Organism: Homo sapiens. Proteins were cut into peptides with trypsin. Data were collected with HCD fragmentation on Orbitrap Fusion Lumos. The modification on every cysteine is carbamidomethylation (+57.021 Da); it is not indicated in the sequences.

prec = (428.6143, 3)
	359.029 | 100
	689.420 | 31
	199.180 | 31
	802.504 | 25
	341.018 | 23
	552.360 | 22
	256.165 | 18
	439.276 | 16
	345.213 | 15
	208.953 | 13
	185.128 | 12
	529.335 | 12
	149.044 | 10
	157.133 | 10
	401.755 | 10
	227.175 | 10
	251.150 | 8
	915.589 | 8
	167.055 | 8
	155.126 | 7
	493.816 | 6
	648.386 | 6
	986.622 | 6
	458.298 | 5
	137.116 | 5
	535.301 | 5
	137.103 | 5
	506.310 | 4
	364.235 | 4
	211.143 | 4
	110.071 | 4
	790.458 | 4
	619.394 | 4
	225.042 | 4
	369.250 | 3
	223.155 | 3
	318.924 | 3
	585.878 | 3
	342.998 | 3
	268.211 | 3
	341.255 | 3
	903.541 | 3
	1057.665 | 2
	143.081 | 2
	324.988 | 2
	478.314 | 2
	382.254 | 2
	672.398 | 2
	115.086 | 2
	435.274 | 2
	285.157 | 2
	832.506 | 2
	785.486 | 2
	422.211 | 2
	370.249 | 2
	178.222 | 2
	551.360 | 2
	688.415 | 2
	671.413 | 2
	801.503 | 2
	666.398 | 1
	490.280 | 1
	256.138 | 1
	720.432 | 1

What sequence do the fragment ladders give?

The uncharged mass of the precursor at m/z 428.6143 (3+) is 1282.821 Da.

Starting from water plus a proton (19.018), the y series reads from the C-terminus:
y1 155.126: +136.108 = K(+8.01)
y2 268.211: +113.085 = L/I
y3 382.254: +114.043 = N
y4 439.276: +57.022 = G
y5 552.360: +113.084 = L/I
y6 689.420: +137.060 = H
y7 802.504: +113.084 = L/I
y8 915.589: +113.085 = L/I
y9 986.622: +71.033 = A
y10 1057.665: +71.043 = A
The whole peptide (MH+) lies 226.16 above the last y ion, matching a mass that would fit L/I + L/I

b series (read from the N-terminus; start 1.007, a proton):
b2 227.175: +226.168 = a mass that would fit L/I + L/I
b4 369.250: +142.075 = a mass that would fit A + A

Putting the steps together: <gap 226.168>AALLHLGNLK[Label:13C(6)15N(2)]. This is not a full sequence. Leu and Ile weigh the same, so both are written L.

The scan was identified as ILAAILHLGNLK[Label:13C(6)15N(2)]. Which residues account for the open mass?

IL weighs 226.168, for the gap of 226.168.
Its calculated mass is 1282.822 Da, and the precursor gives 1282.821.

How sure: 0.99
Peaks accounted for:
155.126: y1
268.211: y2
382.254: y3
439.276: y4
552.360: y5
689.420: y6
345.213: y6++
802.504: y7
401.755: y7++
915.589: y8
458.298: y8++
986.622: y9
493.816: y9++
1057.665: y10
529.335: y10++
585.878: y11++
227.175: b2
369.250: b4
137.116: y1-H2O
672.398: y6-NH3
199.180: a2
341.255: a4
115.086: AA-CO internal
143.081: AA internal
157.133: LA-CO internal
185.128: LA internal
223.155: LH-CO internal
251.150: LH internal
256.165: LAA internal
285.157: LGN internal
364.235: ILH internal
435.274: AILH internal
110.071: imm. H